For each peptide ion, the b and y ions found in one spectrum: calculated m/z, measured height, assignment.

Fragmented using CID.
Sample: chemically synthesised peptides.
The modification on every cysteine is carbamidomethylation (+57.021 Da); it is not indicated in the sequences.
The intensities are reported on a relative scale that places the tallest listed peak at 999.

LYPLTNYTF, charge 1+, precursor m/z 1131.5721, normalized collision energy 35
374.207[8] "b3"
430.197[7] "y3"
487.292[6] "b4"
544.240[25] "y4"
588.339[17] "b5"
645.288[37] "y5"
702.382[50] "b6"
758.372[4] "y6"
855.425[999] "y7"
865.445[130] "b7"
966.493[110] "b8"
1018.488[14] "y8"

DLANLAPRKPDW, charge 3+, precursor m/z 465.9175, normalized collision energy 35
205.097[81] "y1"
229.118[689] "b2"
273.140[4] "y4^2"
300.155[110] "b3"
320.124[9] "y2"
351.190[23] "y5^2"
399.716[99] "y6^2"
414.198[48] "b4"
417.177[28] "y3"
490.288[29] "b9^2"
491.777[190] "y8^2"
527.282[72] "b5"
545.272[19] "y4"
548.799[999] "y9^2"
596.328[76] "b11^2"
598.320[66] "b6"
640.859[29] "y11^2"
695.372[4] "b7"
701.373[6] "y5"
798.426[19] "y6"
851.473[2] "b8"
869.463[5] "y7"
979.568[1] "b9"
982.547[1] "y8"
1076.621[1] "b10"
1096.590[1] "y9"
1167.627[1] "y10"

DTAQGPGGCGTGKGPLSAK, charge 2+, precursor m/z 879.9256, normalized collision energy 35
288.119[13] "b3"
305.182[74] "y3"
416.178[38] "b4"
418.266[3] "y4"
473.199[44] "b5"
515.319[172] "y5"
538.282[11] "y11^2"
566.793[67] "y12^2"
570.252[24] "b6"
572.340[449] "y6"
594.259[26] "b13^2"
595.303[62] "y13^2"
627.273[35] "b7"
643.830[338] "y14^2"
671.296[40] "b15^2"
672.340[621] "y15^2"
684.295[70] "b8"
700.435[100] "y7"
727.838[559] "b16^2"
736.370[234] "y16^2"
757.457[389] "y8"
771.888[673] "y17^2"
806.873[182] "b18^2"
822.412[999] "y18^2"
844.325[216] "b9"
858.504[74] "y9"
901.347[33] "b10"
915.526[339] "y10"
1002.395[108] "b11"
1059.416[18] "b12"
1075.556[169] "y11"
1132.578[150] "y12"
1187.511[138] "b13"
1189.599[100] "y13"
1244.532[101] "b14"
1286.652[484] "y14"
1343.674[538] "y15"
1454.669[177] "b16"
1471.732[6] "y16"
1541.701[64] "b17"
1612.738[63] "b18"

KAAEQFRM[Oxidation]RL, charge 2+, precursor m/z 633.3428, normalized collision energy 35
200.139[17] "b2"
271.176[19] "b3"
288.203[50] "y2"
338.177[15] "b6^2"
400.219[123] "b4"
416.227[40] "b7^2"
433.737[197] "y6^2"
435.238[80] "y3"
489.745[41] "b8^2"
498.258[43] "y7^2"
528.278[73] "b5"
533.777[54] "y8^2"
567.795[999] "b9^2"
569.295[408] "y9^2"
591.340[70] "y4"
675.346[70] "b6"
738.408[25] "y5"
831.447[139] "b7"
866.466[105] "y6"
978.483[47] "b8"
995.509[21] "y7"
1066.546[30] "y8"
1134.584[10] "b9"
1137.583[28] "y9"

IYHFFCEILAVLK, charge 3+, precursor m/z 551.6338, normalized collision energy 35
180.136[4] "y3^2"
260.197[31] "y2"
272.197[25] "y5^2"
277.155[18] "b2"
281.145[2] "b4^2"
359.265[92] "y3"
393.260[7] "y7^2"
414.214[13] "b3"
430.302[302] "y4"
473.276[154] "y8^2"
499.215[133] "b7^2"
543.386[999] "y5"
546.810[2] "y9^2"
555.758[33] "b8^2"
561.282[20] "b4"
612.299[151] "b9^2"
647.818[98] "b10^2"
656.471[276] "y6"
697.352[68] "b11^2"
708.350[51] "b5"
753.894[39] "b12^2"
770.405[67] "y12^2"
785.513[90] "y7"
868.381[19] "b6"
945.544[6] "y8"
997.424[98] "b7"
1092.612[7] "y9"
1110.508[55] "b8"
1223.592[5] "b9"